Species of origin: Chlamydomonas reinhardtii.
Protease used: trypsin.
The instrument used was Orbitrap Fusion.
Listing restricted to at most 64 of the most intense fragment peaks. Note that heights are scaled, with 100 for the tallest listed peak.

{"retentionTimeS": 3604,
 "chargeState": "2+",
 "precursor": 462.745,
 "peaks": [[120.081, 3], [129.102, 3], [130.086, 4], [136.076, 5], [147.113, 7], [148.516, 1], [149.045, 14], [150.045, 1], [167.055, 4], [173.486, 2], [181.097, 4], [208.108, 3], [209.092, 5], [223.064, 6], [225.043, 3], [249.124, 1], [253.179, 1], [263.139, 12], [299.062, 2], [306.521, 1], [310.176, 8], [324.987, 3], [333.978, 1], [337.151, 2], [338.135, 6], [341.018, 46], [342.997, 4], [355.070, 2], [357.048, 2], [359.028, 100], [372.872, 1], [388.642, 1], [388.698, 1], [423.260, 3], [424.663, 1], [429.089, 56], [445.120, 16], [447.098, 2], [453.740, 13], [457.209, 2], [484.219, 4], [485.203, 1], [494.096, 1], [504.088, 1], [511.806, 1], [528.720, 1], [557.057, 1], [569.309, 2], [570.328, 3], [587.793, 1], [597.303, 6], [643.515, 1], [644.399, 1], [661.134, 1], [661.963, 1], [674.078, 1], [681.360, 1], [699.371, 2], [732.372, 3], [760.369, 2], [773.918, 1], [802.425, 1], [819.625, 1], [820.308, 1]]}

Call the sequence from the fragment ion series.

The neutral mass is 923.475 Da for the 2+ precursor at m/z 462.745.

y ladder from the C-terminus, baseline water + proton = 19.018:
y1 147.113: +128.095 = K
y2 310.176: +163.063 = Y
y3 423.260: +113.084 = L/I
y4 570.328: +147.068 = F
y5 699.371: +129.043 = E
Step from the last y ion to MH+: 225.11 = a gap that fits P + Q (order open)

What the steps support is [gap 225.11]EFLYK; they leave the rest open. L is written for L/I.

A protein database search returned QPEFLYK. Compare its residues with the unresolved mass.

225.11 Da is QP, whose residues add up to 225.111.
Whole peptide: calculated 923.475 Da, measured 923.475.

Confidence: 99%
Peak identities:
y_1 +K	147.113
y_2 +Y	310.176
y_3 +L	423.260
y_4 +F	570.328
y_5 +E	699.371
y_1-H2O	129.102
y_1-NH3	130.086
y_5-H2O	681.360
b_2-H2O	208.108
b_2-NH3	209.092
b_3-H2O	337.151
b_3-NH3	338.135
b_4-H2O	484.219
b_4-NH3	485.203
b_5-H2O	597.303
b_6-H2O	760.369
p-H2O^2+	453.740
immonium F	120.081
immonium Y	136.076